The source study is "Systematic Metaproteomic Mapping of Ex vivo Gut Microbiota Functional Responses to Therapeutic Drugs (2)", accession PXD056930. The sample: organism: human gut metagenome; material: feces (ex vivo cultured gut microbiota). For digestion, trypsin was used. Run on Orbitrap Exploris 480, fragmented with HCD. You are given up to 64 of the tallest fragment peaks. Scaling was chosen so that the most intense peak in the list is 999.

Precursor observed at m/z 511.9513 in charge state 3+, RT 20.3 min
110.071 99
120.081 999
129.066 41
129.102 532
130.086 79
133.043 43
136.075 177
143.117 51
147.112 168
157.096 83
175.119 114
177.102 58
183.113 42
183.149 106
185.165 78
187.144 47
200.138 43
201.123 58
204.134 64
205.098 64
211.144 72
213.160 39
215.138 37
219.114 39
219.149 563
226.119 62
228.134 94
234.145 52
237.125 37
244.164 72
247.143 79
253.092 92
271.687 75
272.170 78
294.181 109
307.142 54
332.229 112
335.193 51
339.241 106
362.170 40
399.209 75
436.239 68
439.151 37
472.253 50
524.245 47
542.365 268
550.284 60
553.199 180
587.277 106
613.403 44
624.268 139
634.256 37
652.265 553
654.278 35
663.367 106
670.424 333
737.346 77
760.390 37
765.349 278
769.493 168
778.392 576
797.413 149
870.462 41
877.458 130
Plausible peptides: {"DHGEGGVIVGAPLKGK": "high"}
Calculated mass: 1532.8311 Da
Intensity explained: 41%
Backbone bonds with an ion: 10 of 15
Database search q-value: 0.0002
Neutral mass: 1532.832 Da
Fragment assignments:
| m/z | ion |
|---|---|
| 110.071 | imm H |
| 129.102 | y1-18 |
| 130.086 | y1-17 |
| 147.112 | y1 |
| 204.134 | y2 |
| 226.119 | int. GAP |
| 228.134 | int. VGA |
| 253.092 | b2 |
| 271.687 | y5(2+) |
| 332.229 | y3 |
| 339.241 | int. PLK |
| 542.365 | y5 |
| 553.199 | b6 |
| 613.403 | y6 |
| 624.268 | a7 |
| 634.256 | b7-18 |
| 652.265 | b7 |
| 670.424 | y7 |
| 765.349 | b8 |
| 769.493 | y8 |
Probably co-isolated: FVDLNTTSK [z=2] - y2 234.145, b2 247.143, y3 335.193, b3 362.170, y4 436.239, y5 550.284, y6 663.367, y7 778.392, y8 877.458